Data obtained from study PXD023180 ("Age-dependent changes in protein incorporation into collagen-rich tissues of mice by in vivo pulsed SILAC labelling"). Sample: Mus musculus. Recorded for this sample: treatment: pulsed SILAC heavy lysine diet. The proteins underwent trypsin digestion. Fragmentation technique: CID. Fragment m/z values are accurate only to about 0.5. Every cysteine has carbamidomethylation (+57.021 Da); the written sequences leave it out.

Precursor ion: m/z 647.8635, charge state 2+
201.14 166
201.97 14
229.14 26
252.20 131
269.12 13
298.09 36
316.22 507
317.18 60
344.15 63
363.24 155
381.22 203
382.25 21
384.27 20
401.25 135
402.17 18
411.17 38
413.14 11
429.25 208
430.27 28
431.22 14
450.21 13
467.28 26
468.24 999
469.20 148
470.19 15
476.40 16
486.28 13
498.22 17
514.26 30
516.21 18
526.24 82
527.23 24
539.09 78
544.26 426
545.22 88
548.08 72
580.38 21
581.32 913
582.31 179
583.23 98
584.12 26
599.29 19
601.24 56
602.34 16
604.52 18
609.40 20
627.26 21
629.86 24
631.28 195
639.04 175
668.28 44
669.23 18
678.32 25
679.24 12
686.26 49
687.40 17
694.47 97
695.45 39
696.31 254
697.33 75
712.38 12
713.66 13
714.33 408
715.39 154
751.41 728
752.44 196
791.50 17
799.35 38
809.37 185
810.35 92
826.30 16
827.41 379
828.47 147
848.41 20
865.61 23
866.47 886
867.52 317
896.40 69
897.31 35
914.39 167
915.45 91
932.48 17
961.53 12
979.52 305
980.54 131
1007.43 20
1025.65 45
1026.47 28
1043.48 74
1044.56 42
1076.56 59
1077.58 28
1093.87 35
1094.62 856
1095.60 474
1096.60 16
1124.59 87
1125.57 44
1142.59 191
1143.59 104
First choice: SLDLDGIISEVK[Label:13C(6)] - very strong, 99%
Elemental formula: C50[13C]6H97N13O21 | Calculated monoisotopic mass: 1293.7123 Da | Bonds covered: 10 of 11 | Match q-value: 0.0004 | Protein: Keratin, type II cytoskeletal 1 (Krt1, P04104) | Taxon: Mus musculus
Peak annotations:
252.20	y2
381.22	y3
468.24	y4
581.32	y5
694.47	y6
751.41	y7
866.47	y8
979.52	y9
1094.62	y10
201.14	b2
316.22	b3
429.25	b4
544.26	b5
601.24	b6
714.33	b7
827.41	b8
914.39	b9
1043.48	b10
1142.59	b11
363.24	y3-18
848.41	y8-18
1076.56	y10-18
298.09	b3-18
411.17	b4-18
526.24	b5-18
696.31	b7-18
809.37	b8-18
896.40	b9-18
1124.59	b11-18
401.25	a4
639.04	prec-18^2
382.25	y3 M+1
430.27	b4 M+1
469.20	y4 M+1
545.22	b5 M+1
582.31	y5 M+1
602.34	b6 M+1
695.45	y6 M+1
697.33	b7-18 M+1
715.39	b7 M+1
752.44	y7 M+1
810.35	b8-18 M+1
828.47	b8 M+1
867.52	y8 M+1
897.31	b9-18 M+1
915.45	b9 M+1
980.54	y9 M+1
1044.56	b10 M+1
1095.60	y10 M+1
1125.57	b11-18 M+1
1143.59	b11 M+1